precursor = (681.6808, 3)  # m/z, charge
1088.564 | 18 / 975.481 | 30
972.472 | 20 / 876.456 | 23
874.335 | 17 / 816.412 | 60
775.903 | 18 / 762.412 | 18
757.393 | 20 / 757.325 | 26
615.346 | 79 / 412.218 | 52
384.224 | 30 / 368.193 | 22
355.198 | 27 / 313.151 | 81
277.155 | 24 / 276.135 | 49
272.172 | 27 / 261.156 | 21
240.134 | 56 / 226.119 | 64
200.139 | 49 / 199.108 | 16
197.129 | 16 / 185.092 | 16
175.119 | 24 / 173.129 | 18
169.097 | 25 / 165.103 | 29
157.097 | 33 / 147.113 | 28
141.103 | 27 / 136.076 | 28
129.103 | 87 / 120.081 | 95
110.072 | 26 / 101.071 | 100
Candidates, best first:
1. SPQVPAAQQM(+15.99)LNFPEKNK - 0.90
Chemical formula: C89H143N25O28S
Calculated mass: 2042.0255 Da
Protein: SWI/SNF complex subunit SMARCC1 (SMARCC1, Q92922)
Location: 573-590
Order taken from the database: S1-P2, P5-L11, P14-K16
Peak annotations:
Imm-Q	101.071
Imm-F	120.081
y1-H2O	129.103
y1	147.113
a2	157.097
b2	185.092
int PAA	240.134
y2	261.156
b3	313.151
int PEK	355.198
int PAAQ	368.193
a4	384.224
b4	412.218
y5	615.346
y6	762.412
y14++	816.412
y7	876.456

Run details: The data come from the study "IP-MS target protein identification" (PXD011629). Sample conditions: material: SDS-PAGE gel band of immunoprecipitate; treatment: immunoprecipitation with monoclonal antibody; extract: antibody pull-down, in-gel digest. The digesting enzyme was trypsin. Fragmentation was carried out by HCD.